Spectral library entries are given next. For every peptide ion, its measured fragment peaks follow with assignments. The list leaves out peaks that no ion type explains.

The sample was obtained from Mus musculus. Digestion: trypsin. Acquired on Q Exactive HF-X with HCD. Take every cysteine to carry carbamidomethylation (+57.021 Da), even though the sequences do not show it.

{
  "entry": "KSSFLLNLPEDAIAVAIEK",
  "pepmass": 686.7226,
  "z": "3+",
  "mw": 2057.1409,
  "mz": [120.08, 129.10, 630.38, 578.32, 1155.63, 790.44, 903.54, 342.13, 929.52, 559.35, 147.11, 563.32, 814.50, 413.17, 676.40, 743.47, 460.28, 1059.58, 773.42, 569.31, 1058.58, 199.11, 886.50, 130.09, 306.68],
  "intensity": [1000, 783, 641, 593, 465, 459, 441, 334, 270, 246, 239, 206, 176, 174, 169, 157, 151, 142, 140, 136, 124, 120, 108, 99, 83],
  "label": ["Imm-F", "y1-H2O", "y6", "y11^2", "y11", "b7", "b8", "int(PED)", "y9", "y5", "y1", "b5", "y8", "int(PEDA)", "b6", "y7", "y4", "y10 iso1", "b7-NH3", "y11-H2O^2", "y10", "b2-NH3", "b8-NH3", "y1-NH3", "y6-H2O^2"]
}
Match probability: 0.99

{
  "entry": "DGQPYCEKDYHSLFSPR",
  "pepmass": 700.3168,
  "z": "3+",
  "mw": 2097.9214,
  "mz": [175.12, 899.91, 600.28, 706.39, 101.07, 157.11, 273.12, 769.86, 301.12, 173.06, 851.88, 110.07, 112.09, 136.08, 158.09, 851.38, 506.27, 503.76, 359.20, 283.10, 619.36],
  "intensity": [1000, 330, 155, 148, 132, 113, 94, 72, 64, 62, 59, 57, 55, 52, 46, 40, 35, 35, 29, 29, 27],
  "label": ["y1", "y14^2", "y14^3", "y6", "Imm-Q", "y1-H2O", "a3", "y12^2", "b3", "b2", "y13^2 iso1", "Imm-H", "Imm-R-NH3", "Imm-Y", "y1-NH3", "y13^2", "y4", "y8^2", "y3", "b3-H2O", "y5"]
}
Match probability: 0.99

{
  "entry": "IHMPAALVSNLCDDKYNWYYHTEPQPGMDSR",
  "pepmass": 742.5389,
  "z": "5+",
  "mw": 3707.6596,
  "mz": [662.29, 734.40, 262.15, 621.32, 331.65, 382.19, 251.15, 136.08, 175.12, 274.12, 959.40, 565.24, 854.69, 367.71, 110.07, 226.12, 833.48, 159.09, 202.08, 892.39, 401.15, 1117.49, 417.24, 930.40, 1016.45, 1034.54, 377.18, 101.07, 941.42, 550.28, 353.22, 102.06, 992.44],
  "intensity": [1000, 648, 511, 477, 448, 431, 321, 304, 290, 198, 172, 171, 155, 139, 110, 108, 103, 99, 99, 81, 76, 75, 74, 70, 66, 63, 59, 57, 55, 53, 52, 50, 48],
  "label": ["y6", "b7", "y2", "b6", "y6^2", "b3", "b2", "Imm-Y", "y1", "y5-H2O^2", "y23^3", "y5", "y20^3", "b7^2", "Imm-H", "int(PQ)", "b8", "Imm-W", "int(SN)", "y21^3", "int(PGMD)", "y10", "b8^2", "y22^3", "y9", "b10", "y3", "Imm-Q", "b23^3", "b5", "int(PAAL)", "Imm-E", "y24^3"]
}
Match probability: 0.99

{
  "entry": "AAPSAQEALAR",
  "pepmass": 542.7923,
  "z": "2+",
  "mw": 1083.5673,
  "mz": [471.75, 845.45, 758.42, 942.50, 240.13, 175.12, 687.38, 559.32, 102.06, 115.09, 430.28, 238.12, 143.08, 256.13, 463.24, 101.07, 462.75, 246.16, 327.17, 384.19, 741.39],
  "intensity": [1000, 257, 238, 170, 156, 142, 124, 118, 101, 101, 88, 62, 61, 49, 45, 42, 39, 36, 35, 33, 29],
  "label": ["y9^2", "y8", "y7", "y9", "b3", "y1", "y6", "y5", "Imm-E", "a2", "y4", "int(APS-H2O)", "b2", "int(APS)", "y9-NH3^2", "Imm-Q", "y9-H2O^2", "y2", "b4", "int(PSAQ)", "y7-NH3"]
}
Match probability: 0.99

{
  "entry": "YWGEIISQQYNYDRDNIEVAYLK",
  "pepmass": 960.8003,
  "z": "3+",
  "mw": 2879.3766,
  "mz": [1266.12, 322.16, 136.08, 1116.55, 350.15, 1060.01, 1173.10, 536.21, 524.27, 159.09, 423.26, 129.10, 260.20, 147.11, 494.30, 407.17, 621.30, 649.30, 1016.48, 888.44, 130.09, 508.22],
  "intensity": [1000, 998, 835, 830, 754, 744, 450, 351, 340, 319, 286, 274, 229, 228, 227, 202, 172, 171, 141, 136, 122, 120],
  "label": ["y21^2", "a2", "Imm-Y", "y18^2", "b2", "y17^2", "y19^2", "b4", "y9-NH3^2", "Imm-W", "y3", "y1-H2O", "y2", "y1", "y4", "b3", "a5", "b5", "y16^2", "y14^2", "y1-NH3", "a4"]
}
Match probability: 0.99

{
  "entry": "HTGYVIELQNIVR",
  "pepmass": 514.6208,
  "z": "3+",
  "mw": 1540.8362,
  "mz": [558.27, 629.37, 501.31, 175.12, 800.40, 742.46, 871.50, 671.35, 459.20, 102.06, 530.27, 110.07, 274.19, 612.35, 239.11, 101.07, 540.25, 387.27, 853.49, 782.38, 643.36, 653.34],
  "intensity": [1000, 778, 677, 641, 515, 464, 455, 397, 352, 320, 237, 202, 200, 192, 183, 143, 136, 125, 124, 92, 83, 79],
  "label": ["b5", "y5", "y4", "y1", "b7", "y6", "y7", "b6", "b4", "Imm-E", "a5", "Imm-H", "y2", "y5-NH3", "b2", "Imm-Q", "b5-H2O", "y3", "y7-H2O", "b7-H2O", "a6", "b6-H2O"]
}
Match probability: 0.99